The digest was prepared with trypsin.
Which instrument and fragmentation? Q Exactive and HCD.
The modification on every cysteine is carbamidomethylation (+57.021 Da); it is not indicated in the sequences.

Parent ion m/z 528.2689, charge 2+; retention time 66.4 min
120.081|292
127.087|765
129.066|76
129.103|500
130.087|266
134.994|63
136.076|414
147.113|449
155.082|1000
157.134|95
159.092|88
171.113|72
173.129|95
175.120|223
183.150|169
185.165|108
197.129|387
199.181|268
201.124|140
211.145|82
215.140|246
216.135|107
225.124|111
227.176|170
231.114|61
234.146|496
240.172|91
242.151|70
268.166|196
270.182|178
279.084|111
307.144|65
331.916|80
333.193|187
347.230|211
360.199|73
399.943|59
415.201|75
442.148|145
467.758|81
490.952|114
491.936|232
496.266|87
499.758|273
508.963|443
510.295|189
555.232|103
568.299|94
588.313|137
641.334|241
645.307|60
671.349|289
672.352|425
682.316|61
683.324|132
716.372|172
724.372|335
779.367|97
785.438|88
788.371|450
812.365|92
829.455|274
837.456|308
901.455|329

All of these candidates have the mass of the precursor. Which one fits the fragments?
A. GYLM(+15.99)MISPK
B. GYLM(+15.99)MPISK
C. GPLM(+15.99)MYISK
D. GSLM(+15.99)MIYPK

GPLM(+15.99)MYISK, labeled C. For the b and y ions, the match counts are 3 for A, 4 for B, 11 for C and 3 for D.

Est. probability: 0.98
Marked peaks:
147.113: y1
234.146: y2
347.230: y3
510.295: y4
641.334: y5
788.371: y6
901.455: y7
499.758: y8^2
155.082: b2
268.166: b3
415.201: b4
129.103: y1-18
130.087: y1-17
216.135: y2-18
724.372: y6-64
837.456: y7-64
467.758: y8-64^2
645.307: b6-64
127.087: a2
240.172: a3
496.266: parent-64^2
173.129: internal IS-28
183.150: internal PL-28
201.124: internal IS
211.145: internal PL
279.084: internal M(+15.99)M
442.148: internal M(+15.99)MY
555.232: internal LM(+15.99)MY
136.076: imm(Y)